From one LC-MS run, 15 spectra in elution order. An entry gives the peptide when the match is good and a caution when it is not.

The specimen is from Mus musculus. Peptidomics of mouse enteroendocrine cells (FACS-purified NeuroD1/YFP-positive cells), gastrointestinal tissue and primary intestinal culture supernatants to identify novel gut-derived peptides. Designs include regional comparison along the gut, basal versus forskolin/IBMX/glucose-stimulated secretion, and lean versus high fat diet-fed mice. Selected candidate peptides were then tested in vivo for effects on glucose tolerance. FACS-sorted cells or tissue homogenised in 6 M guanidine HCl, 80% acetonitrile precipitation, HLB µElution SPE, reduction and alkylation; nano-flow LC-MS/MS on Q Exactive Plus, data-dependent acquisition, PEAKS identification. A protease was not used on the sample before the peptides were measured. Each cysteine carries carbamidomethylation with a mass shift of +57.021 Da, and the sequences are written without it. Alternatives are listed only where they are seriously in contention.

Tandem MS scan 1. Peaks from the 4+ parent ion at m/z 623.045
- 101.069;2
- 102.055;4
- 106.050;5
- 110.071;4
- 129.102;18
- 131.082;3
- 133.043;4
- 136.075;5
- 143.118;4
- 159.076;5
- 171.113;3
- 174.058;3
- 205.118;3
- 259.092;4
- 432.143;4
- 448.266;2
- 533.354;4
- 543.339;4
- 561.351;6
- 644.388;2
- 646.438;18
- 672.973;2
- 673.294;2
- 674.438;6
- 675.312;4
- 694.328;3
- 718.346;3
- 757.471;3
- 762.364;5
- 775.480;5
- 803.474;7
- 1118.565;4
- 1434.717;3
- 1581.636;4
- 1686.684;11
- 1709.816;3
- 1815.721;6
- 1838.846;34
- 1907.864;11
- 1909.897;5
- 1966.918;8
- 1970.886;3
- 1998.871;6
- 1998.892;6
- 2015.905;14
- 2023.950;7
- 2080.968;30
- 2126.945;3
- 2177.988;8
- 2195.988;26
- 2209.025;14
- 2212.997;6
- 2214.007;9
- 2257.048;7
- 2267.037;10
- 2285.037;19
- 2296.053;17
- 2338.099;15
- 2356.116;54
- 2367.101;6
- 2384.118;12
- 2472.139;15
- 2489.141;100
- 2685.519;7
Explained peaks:
y1 +S: 106.050
y2 +V: 205.118
y15: 1686.684
y16 +E: 1815.721
b3 +YRK: 448.266
b4 +L: 561.351
b5 +L: 674.438
b6 +E: 803.474
b9 +GEE: 1118.565
b11 +CR: 1434.717
b14 +MSG: 1709.816
b15 +E: 1838.846
b16 +C: 1998.892
b17 +K: 2126.945
b18 +S: 2214.007
b19 +A: 2285.037
b19^3: 762.364
b20 +V: 2384.118
b4-H2O: 543.339
b18-H2O: 2195.988
b19-H2O: 2267.037
b20-NH3: 2367.101
a4: 533.354
a5: 646.438
a6: 775.480
a16: 1970.886
a19: 2257.048
a20: 2356.116
precursor: 2489.141
imm(E): 102.055
imm(C(cam)): 133.043
imm(Y): 136.075
Candidate: YRKLLEGEECRMSGECKSAVS
ID confidence: 99%
Intensity explained: 63% | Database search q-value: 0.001 | Species: Mus musculus

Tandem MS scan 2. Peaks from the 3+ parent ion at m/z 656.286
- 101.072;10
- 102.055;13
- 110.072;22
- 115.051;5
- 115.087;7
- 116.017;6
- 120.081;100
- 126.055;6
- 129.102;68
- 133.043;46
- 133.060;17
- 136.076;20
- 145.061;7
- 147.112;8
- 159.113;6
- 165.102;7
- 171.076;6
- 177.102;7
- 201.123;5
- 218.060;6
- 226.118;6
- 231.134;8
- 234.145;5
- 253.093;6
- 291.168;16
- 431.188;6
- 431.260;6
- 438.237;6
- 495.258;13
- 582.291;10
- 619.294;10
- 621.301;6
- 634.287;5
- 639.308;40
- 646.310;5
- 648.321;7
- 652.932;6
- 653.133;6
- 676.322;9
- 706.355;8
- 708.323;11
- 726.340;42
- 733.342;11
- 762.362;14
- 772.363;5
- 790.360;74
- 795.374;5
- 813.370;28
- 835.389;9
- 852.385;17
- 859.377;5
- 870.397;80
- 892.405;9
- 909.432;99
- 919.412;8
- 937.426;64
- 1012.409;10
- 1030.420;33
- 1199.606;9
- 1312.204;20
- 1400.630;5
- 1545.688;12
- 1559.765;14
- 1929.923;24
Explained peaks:
y1 +K: 147.112
y2 +S: 234.145
y3 +G: 291.168
y4 +F: 438.237
y5 +G: 495.258
y6 +S: 582.291
y7 +G: 639.308
y8 +S: 726.340
y9 +S: 813.370
y10 +G: 870.397
y11 +C: 1030.420
b2 +GG: 115.051
b7: 619.294
b8 +G: 676.322
b9 +G: 733.342
b10 +G: 790.360
b11 +F: 937.426
y1-H2O: 129.102
y7-H2O: 621.301
y8-H2O: 708.323
y9-H2O: 795.374
y10-H2O: 852.385
y11-H2O: 1012.409
b10-H2O: 772.363
b11-H2O: 919.412
a8: 648.321
a10: 762.362
a11: 909.432
int. SG: 145.061
int. CG: 218.060
imm(F): 120.081
imm(C(cam)): 133.043
Candidate: GGGGRFSGGGFCGSSGSGFGSK
ID confidence: 99%
Intensity explained: 74% | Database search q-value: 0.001 | Species: Mus musculus

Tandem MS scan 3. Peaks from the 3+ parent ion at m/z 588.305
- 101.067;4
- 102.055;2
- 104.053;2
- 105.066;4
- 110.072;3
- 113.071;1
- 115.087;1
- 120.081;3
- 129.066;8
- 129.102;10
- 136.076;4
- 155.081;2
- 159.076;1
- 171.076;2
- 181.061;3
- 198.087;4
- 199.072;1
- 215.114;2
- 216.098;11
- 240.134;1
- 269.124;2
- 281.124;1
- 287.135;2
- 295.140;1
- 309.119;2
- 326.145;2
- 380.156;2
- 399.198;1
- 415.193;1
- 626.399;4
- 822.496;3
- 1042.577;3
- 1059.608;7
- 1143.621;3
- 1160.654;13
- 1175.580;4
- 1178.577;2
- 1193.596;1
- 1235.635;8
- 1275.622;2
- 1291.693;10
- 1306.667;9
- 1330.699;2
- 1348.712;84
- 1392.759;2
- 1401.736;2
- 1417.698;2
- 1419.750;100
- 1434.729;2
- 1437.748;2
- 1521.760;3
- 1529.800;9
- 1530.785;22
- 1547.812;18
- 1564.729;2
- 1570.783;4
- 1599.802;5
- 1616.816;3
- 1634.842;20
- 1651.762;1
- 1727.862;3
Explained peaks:
y5: 626.399
y9: 1059.608
y10 +T: 1160.654
y11 +M: 1291.693
y12 +G: 1348.712
y13 +A: 1419.750
y14 +Q: 1547.812
y15 +S: 1634.842
b2 +GA: 129.066
b3 +S: 216.098
b5 +QA: 415.193
y7-NH3: 822.496
y9-NH3: 1042.577
y10-NH3: 1143.621
y12-H2O: 1330.699
y13-H2O: 1401.736
y14-H2O: 1529.800
y14-NH3: 1530.785
b3-H2O: 198.087
b4-H2O: 326.145
int. AS: 159.076
int. ASQ-H2O: 269.124
int. ASQ: 287.135
imm(M): 104.053
imm(Y): 136.076
Candidate: GASQAGMTGYGRPRQII
ID confidence: 99%
Intensity explained: 77% | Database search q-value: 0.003 | Species: Mus musculus

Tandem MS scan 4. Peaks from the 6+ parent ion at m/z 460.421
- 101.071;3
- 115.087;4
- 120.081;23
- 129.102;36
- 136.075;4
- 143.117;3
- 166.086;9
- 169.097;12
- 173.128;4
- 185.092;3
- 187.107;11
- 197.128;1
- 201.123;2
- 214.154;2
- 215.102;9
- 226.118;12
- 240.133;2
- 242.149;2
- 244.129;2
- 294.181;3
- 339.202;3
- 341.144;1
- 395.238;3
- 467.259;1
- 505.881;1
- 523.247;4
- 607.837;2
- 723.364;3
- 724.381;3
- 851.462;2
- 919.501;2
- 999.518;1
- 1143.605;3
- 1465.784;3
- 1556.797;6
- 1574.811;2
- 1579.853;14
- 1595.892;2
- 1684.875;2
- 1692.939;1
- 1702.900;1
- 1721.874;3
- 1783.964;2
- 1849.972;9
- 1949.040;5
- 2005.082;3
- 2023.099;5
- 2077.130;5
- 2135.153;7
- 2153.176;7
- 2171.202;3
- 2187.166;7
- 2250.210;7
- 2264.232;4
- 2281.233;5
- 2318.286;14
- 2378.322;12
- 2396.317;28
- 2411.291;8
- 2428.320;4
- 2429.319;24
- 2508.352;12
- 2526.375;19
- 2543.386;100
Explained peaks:
y1 +F: 166.086
y2 +K: 294.181
y4 +ND: 523.247
y6 +SL: 723.364
y7 +K: 851.462
y14: 1721.874
y15 +K: 1849.972
y16 +V: 1949.040
y17 +K: 2077.130
y19 +IQ: 2318.286
y21 +PQ: 2543.386
b2 +VD: 215.102
y18-H2O: 2187.166
y20-H2O: 2428.320
y20-NH3: 2429.319
y21-NH3: 2526.375
a2: 187.107
int. SL-CO: 173.128
int. SL: 201.123
int. QI-CO: 214.154
int. PQ: 226.118
int. QI: 242.149
int. DK: 244.129
int. PQI: 339.202
int. DPQ: 341.144
int. PQIQ: 467.259
imm(Q): 101.071
imm(F): 120.081
Candidate: VDPQIQKVKSQEREQIKSLNDKF
ID confidence: 99%
Intensity explained: 57% | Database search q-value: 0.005 | Species: Mus musculus

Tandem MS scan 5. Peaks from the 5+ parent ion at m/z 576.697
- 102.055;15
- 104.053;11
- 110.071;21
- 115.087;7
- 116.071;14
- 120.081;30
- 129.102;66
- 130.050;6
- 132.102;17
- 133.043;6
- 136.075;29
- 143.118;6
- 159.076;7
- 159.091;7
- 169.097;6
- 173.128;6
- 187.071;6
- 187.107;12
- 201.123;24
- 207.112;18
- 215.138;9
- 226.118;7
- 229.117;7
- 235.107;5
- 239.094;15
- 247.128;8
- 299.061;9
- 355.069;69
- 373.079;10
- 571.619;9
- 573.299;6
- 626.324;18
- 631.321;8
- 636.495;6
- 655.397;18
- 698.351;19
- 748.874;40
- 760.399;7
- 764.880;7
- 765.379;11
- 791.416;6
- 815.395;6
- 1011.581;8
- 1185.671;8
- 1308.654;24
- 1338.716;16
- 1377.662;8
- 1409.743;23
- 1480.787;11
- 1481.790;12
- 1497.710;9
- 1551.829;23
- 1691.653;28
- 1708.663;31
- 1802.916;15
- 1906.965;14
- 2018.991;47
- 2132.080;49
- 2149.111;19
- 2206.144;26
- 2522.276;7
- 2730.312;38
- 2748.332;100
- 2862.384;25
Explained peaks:
y1 +L: 132.102
y2 +D: 247.128
b5: 655.397
b10: 1185.671
b15: 1802.916
b17 +SE: 2018.991
b18 +L: 2132.080
b23: 2748.332
y2-H2O: 229.117
b22-NH3^2: 1308.654
b23-H2O: 2730.312
imm(E): 102.055
imm(M): 104.053
Candidate: RRKVDSLKSDQSRMDSELKNMQDL
ID confidence: 90%
Intensity explained: 31% | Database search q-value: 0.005 | Species: Mus musculus

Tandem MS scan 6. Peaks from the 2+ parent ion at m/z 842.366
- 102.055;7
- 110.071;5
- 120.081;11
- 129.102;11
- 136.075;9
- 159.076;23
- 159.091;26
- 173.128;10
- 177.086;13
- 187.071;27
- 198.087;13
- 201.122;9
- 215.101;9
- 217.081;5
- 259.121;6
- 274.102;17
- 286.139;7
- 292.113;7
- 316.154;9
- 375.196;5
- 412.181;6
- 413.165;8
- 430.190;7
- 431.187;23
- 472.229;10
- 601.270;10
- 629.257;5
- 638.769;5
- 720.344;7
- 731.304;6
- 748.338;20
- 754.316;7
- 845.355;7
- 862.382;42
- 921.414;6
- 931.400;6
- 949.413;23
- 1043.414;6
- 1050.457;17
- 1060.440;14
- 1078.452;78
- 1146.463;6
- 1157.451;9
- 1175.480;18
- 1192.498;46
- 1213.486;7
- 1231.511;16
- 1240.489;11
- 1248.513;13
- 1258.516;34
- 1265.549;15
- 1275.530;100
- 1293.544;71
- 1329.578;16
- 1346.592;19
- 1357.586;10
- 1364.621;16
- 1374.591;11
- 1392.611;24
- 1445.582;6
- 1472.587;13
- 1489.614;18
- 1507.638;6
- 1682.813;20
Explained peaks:
y2 +AS: 177.086
y3 +D: 292.113
b3 +WER: 472.229
b4 +E: 601.270
b5 +F: 748.338
b6 +N: 862.382
b7 +S: 949.413
b8 +E: 1078.452
b9 +N: 1192.498
b10 +T: 1293.544
b11 +V: 1392.611
b12 +D: 1507.638
b12^2: 754.316
y2-H2O: 159.076
y3-H2O: 274.102
b6-NH3: 845.355
b7-H2O: 931.400
b8-H2O: 1060.440
b9-NH3: 1175.480
b10-H2O: 1275.530
b11-H2O: 1374.591
a5: 720.344
a7: 921.414
a8: 1050.457
a10: 1265.549
a11: 1364.621
int. TV-CO: 173.128
int. DA: 187.071
int. TV: 201.122
int. VD: 215.101
int. SE: 217.081
int. VDA: 286.139
int. NTVD: 430.190
imm(E): 102.055
imm(F): 120.081
imm(W): 159.091
Candidate: WEREFNSENTVDAS
ID confidence: 98%
Intensity explained: 70% | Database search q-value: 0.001 | Species: Mus musculus

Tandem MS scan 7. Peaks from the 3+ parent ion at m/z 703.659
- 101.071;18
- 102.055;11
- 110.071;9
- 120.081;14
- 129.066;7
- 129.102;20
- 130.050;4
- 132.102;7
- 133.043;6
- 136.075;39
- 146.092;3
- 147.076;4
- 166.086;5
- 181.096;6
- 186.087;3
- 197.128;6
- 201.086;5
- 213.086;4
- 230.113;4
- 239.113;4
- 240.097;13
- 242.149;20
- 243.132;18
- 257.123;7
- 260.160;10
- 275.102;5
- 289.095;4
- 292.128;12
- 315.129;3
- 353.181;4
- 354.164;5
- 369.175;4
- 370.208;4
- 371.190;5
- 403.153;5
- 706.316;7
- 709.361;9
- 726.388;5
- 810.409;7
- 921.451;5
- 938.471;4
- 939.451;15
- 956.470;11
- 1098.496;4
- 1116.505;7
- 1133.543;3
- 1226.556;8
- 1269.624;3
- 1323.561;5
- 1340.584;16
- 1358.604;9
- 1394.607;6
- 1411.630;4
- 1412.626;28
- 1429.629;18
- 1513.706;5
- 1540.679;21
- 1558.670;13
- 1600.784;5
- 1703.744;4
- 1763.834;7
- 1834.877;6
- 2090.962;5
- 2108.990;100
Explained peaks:
y1 +L: 132.102
y2 +Q: 260.160
b2 +QQ: 257.123
b3 +I: 370.208
b6 +RAE: 726.388
b8 +TE: 956.470
b9 +C: 1116.505
b11 +QN: 1358.604
b12 +A: 1429.629
b13 +E: 1558.670
y2-H2O: 242.149
y2-NH3: 243.132
y3-NH3: 371.190
b2-H2O: 239.113
b2-NH3: 240.097
b3-NH3: 353.181
b6-NH3: 709.361
b7-NH3: 810.409
b8-H2O: 938.471
b8-NH3: 939.451
b9-H2O: 1098.496
b10-H2O: 1226.556
b11-H2O: 1340.584
b12-H2O: 1411.630
b12-NH3: 1412.626
b12-H2O^2: 706.316
b13-H2O: 1540.679
b14-H2O: 1703.744
a1: 101.071
int. NA: 186.087
int. AE: 201.086
int. CQ: 289.095
int. YQ: 292.128
int. NAE: 315.129
imm(E): 102.055
imm(C(cam)): 133.043
imm(Y): 136.075
Candidate: QQIRAETECQNAEYQQL
ID confidence: 99%
Intensity explained: 60% | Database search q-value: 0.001 | Species: Mus musculus

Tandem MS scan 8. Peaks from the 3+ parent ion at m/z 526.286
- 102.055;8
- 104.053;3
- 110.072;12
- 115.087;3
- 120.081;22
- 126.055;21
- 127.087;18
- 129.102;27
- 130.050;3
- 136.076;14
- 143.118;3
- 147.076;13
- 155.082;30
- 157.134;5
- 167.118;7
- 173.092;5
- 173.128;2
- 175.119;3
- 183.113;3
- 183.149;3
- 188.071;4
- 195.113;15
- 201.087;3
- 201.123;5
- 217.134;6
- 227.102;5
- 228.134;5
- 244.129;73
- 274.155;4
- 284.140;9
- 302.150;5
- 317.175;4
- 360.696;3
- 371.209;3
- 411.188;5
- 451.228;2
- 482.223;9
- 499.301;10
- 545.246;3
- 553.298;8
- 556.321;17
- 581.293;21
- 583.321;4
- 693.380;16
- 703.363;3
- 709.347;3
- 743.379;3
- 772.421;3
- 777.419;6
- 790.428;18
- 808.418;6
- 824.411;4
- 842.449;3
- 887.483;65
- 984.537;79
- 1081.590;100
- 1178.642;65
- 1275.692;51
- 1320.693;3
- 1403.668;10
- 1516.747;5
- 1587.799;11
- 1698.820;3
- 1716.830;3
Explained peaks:
y1 +R: 175.119
y5: 499.301
y6 +G: 556.321
y7 +H: 693.380
y8 +P: 790.428
y9 +P: 887.483
y10 +P: 984.537
y11 +P: 1081.590
y12 +P: 1178.642
y13 +P: 1275.692
b2 +GP: 155.082
b3 +F: 302.150
b3-H2O: 284.140
a2: 127.087
a3: 274.155
int. PP-CO: 167.118
int. PP: 195.113
int. GIG: 228.134
int. PPPPPP: 583.321
imm(H): 110.072
imm(F): 120.081
Candidate: GPFPPPPPPHGPGIGR
ID confidence: 99%
Intensity explained: 62% | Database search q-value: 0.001 | Species: Mus musculus

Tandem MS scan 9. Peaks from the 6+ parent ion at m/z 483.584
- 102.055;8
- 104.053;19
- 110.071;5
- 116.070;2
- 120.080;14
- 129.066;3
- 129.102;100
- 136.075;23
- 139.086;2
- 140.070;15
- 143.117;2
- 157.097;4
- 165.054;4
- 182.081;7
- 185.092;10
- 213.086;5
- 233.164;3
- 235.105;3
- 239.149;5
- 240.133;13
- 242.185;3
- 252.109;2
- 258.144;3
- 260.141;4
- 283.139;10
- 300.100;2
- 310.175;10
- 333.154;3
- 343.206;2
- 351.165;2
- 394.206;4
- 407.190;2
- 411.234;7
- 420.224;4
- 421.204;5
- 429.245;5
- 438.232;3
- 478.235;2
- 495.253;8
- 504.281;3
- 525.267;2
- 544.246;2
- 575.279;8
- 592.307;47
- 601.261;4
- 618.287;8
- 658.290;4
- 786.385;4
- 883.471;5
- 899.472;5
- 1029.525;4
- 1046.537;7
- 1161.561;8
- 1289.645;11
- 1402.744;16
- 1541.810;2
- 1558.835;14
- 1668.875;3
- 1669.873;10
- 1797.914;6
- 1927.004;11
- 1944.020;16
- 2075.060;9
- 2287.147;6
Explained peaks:
y1 +Y: 182.081
y2 +K: 310.175
y3 +Q: 438.232
y4 +G: 495.253
y5 +P: 592.307
y3-H2O: 420.224
y3-NH3: 421.204
y5-NH3: 575.279
b2-H2O: 213.086
b5-H2O: 601.261
b19-H2O: 2287.147
a1: 102.055
int. PGQ: 283.139
int. KYD: 407.190
int. PGQK: 411.234
int. LKDF: 504.281
int. HKYD: 544.246
imm(M): 104.053
imm(H): 110.071
imm(F): 120.080
imm(Y): 136.075
Candidate: ETMKEQGVLKDFLKNHKYDPGQKY
ID confidence: 60%
Could also be: something else (confidence 40%)

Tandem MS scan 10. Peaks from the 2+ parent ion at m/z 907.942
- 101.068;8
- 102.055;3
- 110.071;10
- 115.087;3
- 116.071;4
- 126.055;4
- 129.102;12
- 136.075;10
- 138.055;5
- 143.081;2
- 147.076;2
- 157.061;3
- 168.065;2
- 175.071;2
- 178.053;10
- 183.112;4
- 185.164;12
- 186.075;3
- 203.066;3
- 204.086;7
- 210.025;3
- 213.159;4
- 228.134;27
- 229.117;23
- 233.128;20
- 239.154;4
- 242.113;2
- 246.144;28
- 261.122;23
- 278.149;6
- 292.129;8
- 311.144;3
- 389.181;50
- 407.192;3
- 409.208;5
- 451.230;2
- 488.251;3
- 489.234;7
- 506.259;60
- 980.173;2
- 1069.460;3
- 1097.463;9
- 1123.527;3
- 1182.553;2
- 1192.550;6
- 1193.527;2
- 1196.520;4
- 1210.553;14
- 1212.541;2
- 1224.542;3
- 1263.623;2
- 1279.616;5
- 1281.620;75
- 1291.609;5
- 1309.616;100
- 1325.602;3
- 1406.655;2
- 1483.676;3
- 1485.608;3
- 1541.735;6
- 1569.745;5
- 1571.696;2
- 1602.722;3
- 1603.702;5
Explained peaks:
y2 +QV: 246.144
y3 +Y: 409.208
y4 +P: 506.259
y11: 1325.602
y14 +GGY: 1602.722
b2 +IV: 213.159
b10: 1123.527
b11 +S: 1210.553
b12 +V: 1309.616
b13 +P: 1406.655
b14 +Y: 1569.745
y2-H2O: 228.134
y2-NH3: 229.117
y4-H2O: 488.251
y4-NH3: 489.234
b11-H2O: 1192.550
b11-NH3: 1193.527
b12-H2O: 1291.609
a2: 185.164
a11: 1182.553
a12: 1281.620
a14: 1541.735
int. SS-CO: 147.076
int. SS-H2O: 157.061
int. SS: 175.071
int. PY-CO: 233.128
int. PY: 261.122
int. YQ: 292.129
int. PYQ: 389.181
imm(E): 102.055
imm(Y): 136.075
Candidate: IVGGYTCRESSVPYQV
ID confidence: 90%
Intensity explained: 78% | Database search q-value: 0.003 | Species: Mus musculus

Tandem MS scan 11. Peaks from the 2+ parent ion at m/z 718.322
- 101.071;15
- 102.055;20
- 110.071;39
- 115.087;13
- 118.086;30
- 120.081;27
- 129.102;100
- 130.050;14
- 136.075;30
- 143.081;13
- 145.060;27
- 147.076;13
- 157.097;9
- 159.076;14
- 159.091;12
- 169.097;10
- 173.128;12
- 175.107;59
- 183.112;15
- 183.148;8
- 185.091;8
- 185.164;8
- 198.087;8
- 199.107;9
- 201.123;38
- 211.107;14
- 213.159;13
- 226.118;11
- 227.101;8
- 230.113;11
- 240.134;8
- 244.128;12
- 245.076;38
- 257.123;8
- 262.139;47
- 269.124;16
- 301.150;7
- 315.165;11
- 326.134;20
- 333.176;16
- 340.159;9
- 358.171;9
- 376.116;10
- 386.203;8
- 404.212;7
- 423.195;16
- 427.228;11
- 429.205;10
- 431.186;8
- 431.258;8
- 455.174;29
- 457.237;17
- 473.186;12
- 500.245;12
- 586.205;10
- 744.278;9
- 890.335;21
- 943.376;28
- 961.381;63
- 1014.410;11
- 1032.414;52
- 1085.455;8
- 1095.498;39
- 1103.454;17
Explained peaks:
y1 +V: 118.086
y2 +G: 175.107
y3 +S: 262.139
y4 +A: 333.176
y5 +A: 404.212
b4: 473.186
b9: 961.381
b11 +AA: 1103.454
y2-H2O: 157.097
y3-H2O: 244.128
y4-H2O: 315.165
y5-H2O: 386.203
y6-H2O: 457.237
b2-H2O: 211.107
b3-H2O: 326.134
b4-H2O: 455.174
b7-H2O: 744.278
b9-H2O: 943.376
b10-H2O: 1014.410
b11-H2O: 1085.455
a1: 102.055
a2: 201.123
int. AA-CO: 115.087
int. AA: 143.081
int. SG: 145.060
int. GT: 159.076
int. TQ: 230.113
int. DE: 245.076
int. TQA: 301.150
int. GTQA: 358.171
int. DEM: 376.116
imm(Q): 101.071
Candidate: EVDEMGTQAAAASGV
ID confidence: 99%
Intensity explained: 53% | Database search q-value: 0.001 | Species: Mus musculus

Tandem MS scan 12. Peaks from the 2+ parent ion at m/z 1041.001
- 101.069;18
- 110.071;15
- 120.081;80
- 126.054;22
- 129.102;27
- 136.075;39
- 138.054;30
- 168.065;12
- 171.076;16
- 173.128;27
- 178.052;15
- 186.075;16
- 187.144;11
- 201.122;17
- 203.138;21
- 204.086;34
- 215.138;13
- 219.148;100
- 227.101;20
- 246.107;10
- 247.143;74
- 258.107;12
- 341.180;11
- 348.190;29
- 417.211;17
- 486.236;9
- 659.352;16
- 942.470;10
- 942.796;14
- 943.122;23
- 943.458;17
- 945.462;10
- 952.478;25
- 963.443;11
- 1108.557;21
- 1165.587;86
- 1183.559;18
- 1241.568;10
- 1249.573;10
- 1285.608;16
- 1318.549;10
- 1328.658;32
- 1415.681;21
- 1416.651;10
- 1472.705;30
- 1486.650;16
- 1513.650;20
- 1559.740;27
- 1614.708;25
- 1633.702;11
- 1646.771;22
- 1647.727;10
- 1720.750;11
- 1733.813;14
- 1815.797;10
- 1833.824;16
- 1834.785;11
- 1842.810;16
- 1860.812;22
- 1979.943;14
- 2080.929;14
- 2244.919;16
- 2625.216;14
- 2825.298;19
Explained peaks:
y2 +LA: 203.138
y10: 952.478
y12 +GV: 1108.557
y13 +G: 1165.587
y14 +Y: 1328.658
y15 +S: 1415.681
y16 +G: 1472.705
y17 +S: 1559.740
y18 +S: 1646.771
y19 +S: 1733.813
b2 +FV: 247.143
b3 +T: 348.190
b13: 1285.608
b4-H2O: 417.211
a2: 219.148
int. VT-CO: 173.128
int. TL-CO: 187.144
int. VT: 201.122
int. TL: 215.138
int. SGT: 246.107
imm(F): 120.081
imm(Y): 136.075
Candidate: FVTSSSGSYGGVRGGSFSGTLA
ID confidence: 99%
Intensity explained: 53% | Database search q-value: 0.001 | Species: Mus musculus

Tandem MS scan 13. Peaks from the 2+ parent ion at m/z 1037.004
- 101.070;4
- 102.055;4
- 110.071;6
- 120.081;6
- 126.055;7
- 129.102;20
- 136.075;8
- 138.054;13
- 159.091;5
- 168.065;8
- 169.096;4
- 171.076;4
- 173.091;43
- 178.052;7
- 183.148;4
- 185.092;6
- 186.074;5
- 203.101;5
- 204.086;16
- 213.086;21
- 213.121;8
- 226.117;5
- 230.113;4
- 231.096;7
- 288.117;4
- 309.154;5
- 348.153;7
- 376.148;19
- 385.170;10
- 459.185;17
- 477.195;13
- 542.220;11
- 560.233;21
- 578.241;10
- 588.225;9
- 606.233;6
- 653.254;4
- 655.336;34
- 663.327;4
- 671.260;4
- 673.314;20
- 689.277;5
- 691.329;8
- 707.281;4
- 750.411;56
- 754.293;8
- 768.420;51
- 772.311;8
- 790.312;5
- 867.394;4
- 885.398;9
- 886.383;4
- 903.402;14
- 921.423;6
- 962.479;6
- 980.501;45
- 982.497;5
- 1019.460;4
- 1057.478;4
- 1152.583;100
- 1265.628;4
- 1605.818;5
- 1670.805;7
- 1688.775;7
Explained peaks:
y2 +PG: 173.091
y3 +D: 288.117
y4 +P: 385.170
y12: 1152.583
b2 +TE: 231.096
b5 +PDY: 606.233
b6 +T: 707.281
b8 +TI: 921.423
y10-H2O: 980.501
b2-H2O: 213.086
b5-H2O: 588.225
b6-H2O: 689.277
b7-H2O: 790.312
b8-H2O: 903.402
b10-H2O: 1057.478
b16-H2O: 1670.805
a2: 203.101
a5: 578.241
int. PDY: 376.148
int. PDYT: 477.195
int. PDYTTI: 691.329
imm(E): 102.055
imm(Y): 136.075
Candidate: TEPDYTTIPGPSSTKIPDPG
ID confidence: 90%
Intensity explained: 46% | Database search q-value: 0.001 | Species: Mus musculus

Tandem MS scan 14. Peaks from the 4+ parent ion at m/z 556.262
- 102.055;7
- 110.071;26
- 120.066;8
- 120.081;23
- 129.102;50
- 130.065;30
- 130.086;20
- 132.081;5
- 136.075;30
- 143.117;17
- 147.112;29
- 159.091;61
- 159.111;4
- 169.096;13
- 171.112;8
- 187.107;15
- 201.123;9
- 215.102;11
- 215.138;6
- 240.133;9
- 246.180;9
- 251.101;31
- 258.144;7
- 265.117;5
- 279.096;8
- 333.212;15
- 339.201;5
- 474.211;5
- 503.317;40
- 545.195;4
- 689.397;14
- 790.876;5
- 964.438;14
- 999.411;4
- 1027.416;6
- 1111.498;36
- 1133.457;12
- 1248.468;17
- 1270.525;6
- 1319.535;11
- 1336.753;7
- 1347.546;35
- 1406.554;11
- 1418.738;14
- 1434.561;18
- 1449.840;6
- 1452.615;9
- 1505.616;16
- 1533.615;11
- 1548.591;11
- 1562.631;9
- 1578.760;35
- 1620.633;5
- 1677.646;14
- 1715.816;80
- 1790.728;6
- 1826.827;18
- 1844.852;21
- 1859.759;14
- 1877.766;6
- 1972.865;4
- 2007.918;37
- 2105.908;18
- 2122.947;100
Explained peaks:
y1 +K: 147.112
y2 +V: 246.180
y3 +S: 333.212
y5 +GL: 503.317
y6 +W: 689.397
y11: 1418.738
y12 +C: 1578.760
y13 +H: 1715.816
y14 +E: 1844.852
y15 +Y: 2007.918
y16 +D: 2122.947
b2 +VD: 215.102
b10: 1347.546
b11 +W: 1533.615
y1-H2O: 129.102
y1-NH3: 130.086
y4-NH3^2: 215.138
y16-NH3: 2105.908
a2: 187.107
int. GL-CO: 143.117
int. GL: 171.112
int. LS: 201.123
int. GLS-H2O: 240.133
int. DY-CO: 251.101
int. GLS: 258.144
int. DY: 279.096
int. DYEH: 545.195
imm(E): 102.055
imm(H): 110.071
imm(Y): 136.075
imm(W): 159.091
Candidate: VDYEHCSRWNWWGLSVK
ID confidence: 99%
Intensity explained: 68% | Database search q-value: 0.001 | Species: Mus musculus

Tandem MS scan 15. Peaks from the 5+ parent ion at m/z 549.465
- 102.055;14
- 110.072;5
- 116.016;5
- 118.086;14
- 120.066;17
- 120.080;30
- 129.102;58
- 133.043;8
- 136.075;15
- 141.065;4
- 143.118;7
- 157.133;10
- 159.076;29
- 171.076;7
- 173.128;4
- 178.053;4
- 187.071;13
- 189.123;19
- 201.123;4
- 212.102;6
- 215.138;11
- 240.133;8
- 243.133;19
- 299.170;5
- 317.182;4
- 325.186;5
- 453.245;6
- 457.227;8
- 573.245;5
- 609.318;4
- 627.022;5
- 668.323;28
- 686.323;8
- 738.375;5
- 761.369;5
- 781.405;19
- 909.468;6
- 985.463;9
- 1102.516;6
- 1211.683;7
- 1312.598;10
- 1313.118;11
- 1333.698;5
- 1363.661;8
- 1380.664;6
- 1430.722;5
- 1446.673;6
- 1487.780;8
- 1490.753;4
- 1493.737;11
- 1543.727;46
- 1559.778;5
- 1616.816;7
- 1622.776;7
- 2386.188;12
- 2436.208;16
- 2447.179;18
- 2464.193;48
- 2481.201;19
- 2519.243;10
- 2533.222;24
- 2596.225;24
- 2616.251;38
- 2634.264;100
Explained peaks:
y1 +T: 120.066
y12: 1493.737
b2 +DA: 187.071
b5 +EKE: 573.245
b6 +L: 686.323
b18^2: 1102.516
b20 +LF: 2464.193
b21^2 +C: 1312.598
y1-H2O: 102.055
y12-H2O^2: 738.375
y13-H2O: 1622.776
b6-H2O: 668.323
b20-NH3: 2447.179
a2: 159.076
imm(F): 120.080
imm(C(cam)): 133.043
Candidate: DAEKELCKEFENQVRNGRLFCT
ID confidence: 90%
Intensity explained: 29% | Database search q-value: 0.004 | Species: Mus musculus